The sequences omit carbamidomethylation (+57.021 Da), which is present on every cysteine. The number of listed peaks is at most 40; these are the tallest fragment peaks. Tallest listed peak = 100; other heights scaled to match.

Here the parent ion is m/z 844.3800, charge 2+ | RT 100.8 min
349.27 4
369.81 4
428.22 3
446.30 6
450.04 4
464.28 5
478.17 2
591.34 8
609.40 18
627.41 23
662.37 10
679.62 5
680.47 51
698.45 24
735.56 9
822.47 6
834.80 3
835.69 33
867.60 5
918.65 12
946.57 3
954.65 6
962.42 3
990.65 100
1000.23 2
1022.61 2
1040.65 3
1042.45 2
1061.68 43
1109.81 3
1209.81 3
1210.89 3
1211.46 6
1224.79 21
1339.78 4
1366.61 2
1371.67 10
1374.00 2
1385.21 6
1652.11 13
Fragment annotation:
990.65: y10
680.47: b7-H2O
1061.68: y11
835.69: p-H2O^2
698.45: b7
627.41: b6
1224.79: y12
609.40: b6-H2O
1371.67: y13
735.56: y7
446.30: b5-H2O
822.47: y8
464.28: b5
349.27: y3
1339.78: b14
1040.65: b11
1022.61: b11-H2O
Top hit: TGSAFYAPASSAVEMAK
Match confidence: secure
Modifications: none
Formula: C74H114N18O25S
Mass error: -27.8 ppm
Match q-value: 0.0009
Precursor neutral mass: 1686.745 Da
Residues the ladder does not order: T1-A4, P8-A9, A12-E14, M15-K17

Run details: Taxonomy: Desulfonema limicola str. Jadebusen. Sample details: strain: Jadebusen; material: cells; extract: whole-cell urea/thiourea lysate, tryptic in-solution digest (shotgun). For digestion, trypsin was used. The peptides were measured on Bruker Daltonics amaZon series. Fragment m/z values are accurate only to about 0.5.